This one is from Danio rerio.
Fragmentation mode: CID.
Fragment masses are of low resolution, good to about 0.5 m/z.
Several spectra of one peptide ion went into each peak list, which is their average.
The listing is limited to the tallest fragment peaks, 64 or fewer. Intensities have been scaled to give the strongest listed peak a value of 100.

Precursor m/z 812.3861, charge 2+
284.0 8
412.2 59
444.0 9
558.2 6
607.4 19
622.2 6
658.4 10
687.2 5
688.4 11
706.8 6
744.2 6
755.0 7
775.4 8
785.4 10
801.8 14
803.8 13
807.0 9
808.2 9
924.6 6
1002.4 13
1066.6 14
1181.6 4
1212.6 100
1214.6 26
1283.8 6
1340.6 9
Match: DPAGAPLWEENPEAK [near certain, 99%]
PTMs: none
Calculated mass: 1622.7577 Da
Matched intensity: 65%
Backbone bonds with an ion: 10 of 14
Assigned peaks:
b3: 284.0
b5: 412.2
y4: 444.0
y5: 558.2
b7: 622.2
y6: 687.2
y13(2+): 706.8
y14(2+): 755.0
b8: 808.2
y8: 1002.4
b10: 1066.6
y10: 1212.6
y11: 1283.8
y12: 1340.6